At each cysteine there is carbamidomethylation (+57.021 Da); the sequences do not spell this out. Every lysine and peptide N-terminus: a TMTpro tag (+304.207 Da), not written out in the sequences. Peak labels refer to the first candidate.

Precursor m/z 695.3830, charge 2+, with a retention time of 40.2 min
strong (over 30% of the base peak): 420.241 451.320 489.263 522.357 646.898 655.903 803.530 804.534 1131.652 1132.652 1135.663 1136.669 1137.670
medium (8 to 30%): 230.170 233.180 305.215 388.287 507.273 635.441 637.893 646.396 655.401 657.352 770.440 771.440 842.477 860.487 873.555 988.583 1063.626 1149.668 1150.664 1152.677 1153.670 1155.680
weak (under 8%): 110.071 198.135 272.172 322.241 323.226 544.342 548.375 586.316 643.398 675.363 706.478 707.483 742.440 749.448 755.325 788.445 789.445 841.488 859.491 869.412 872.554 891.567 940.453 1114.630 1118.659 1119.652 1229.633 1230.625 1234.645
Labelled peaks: [(305.22, "cleaved tag"), (420.24, "b1"), (451.32, "y1"), (489.26, "b2-H3PO4"), (522.36, "y2"), (586.32, "b3-H3PO4"), (635.44, "y3"), (646.40, "parent-H3PO4++"), (657.35, "b4-H3PO4"), (706.48, "y4"), (755.33, "b4"), (770.44, "b5-H3PO4"), (803.53, "y5"), (872.55, "y6-H3PO4")]
Proposed sequence: DS[+79.9663]PALAK (confidence 99%)
Chemical formula: C46[13C]14H103N10[15N]4O20P
Calculated mass: 1388.7562 Da
Precursor mass error: -3.4 ppm
Explained intensity: 31%
Bond coverage: 6 of 6
From protein: Stromal interaction molecule 1 (STIM1, Q13586)
Protein positions: 574-580
Taxon: Homo sapiens
Residues the ladder does not order: none

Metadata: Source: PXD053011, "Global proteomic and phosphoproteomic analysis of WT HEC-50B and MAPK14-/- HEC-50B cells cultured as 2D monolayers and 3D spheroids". Source species: Homo sapiens. Sample details: strain: HEC-50B; material: cells; time: 12 days culture; extract: phosphopeptides (Fe-NTA enrichment); mixed conditions: wild type and MAPK14 knockout, 2D monolayer and 3D spheroid; fraction: 2. The proteins were cleaved with trypsin. Acquisition: HCD on Orbitrap Exploris 480.